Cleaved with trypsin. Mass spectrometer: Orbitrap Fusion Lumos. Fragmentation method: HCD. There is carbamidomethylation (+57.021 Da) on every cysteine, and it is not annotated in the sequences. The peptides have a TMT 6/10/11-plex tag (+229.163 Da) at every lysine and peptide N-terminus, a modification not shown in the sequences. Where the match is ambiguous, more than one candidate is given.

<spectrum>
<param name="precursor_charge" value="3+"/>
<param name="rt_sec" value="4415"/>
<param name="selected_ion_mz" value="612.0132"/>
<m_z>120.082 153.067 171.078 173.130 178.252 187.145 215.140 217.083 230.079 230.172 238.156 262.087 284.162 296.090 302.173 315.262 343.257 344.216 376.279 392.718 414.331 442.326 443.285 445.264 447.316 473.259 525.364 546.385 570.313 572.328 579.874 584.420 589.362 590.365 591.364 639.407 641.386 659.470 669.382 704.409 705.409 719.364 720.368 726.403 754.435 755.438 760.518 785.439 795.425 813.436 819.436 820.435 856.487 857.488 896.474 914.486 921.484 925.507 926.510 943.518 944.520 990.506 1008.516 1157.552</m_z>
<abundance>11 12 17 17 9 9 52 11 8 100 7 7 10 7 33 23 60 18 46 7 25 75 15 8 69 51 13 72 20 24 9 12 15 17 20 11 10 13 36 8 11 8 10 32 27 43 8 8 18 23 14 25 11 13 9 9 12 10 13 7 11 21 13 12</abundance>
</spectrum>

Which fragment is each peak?
376.279: y1
447.316: y2
546.385: y3
659.470: y4
760.518: y5
344.216: b1
473.259: b2
570.313: b3
669.382: b4
726.403: b5
813.436: b6
914.486: b7
795.425: b6-H2O
896.474: b7-H2O
1157.552: b9-H2O
445.264: a2
641.386: a4
785.439: a6
230.172: cleaved tag

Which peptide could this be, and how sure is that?
NEPVGSTCTIVAK
Certainty: 0.99

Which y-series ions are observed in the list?
y1, y2, y3, y4 and y5.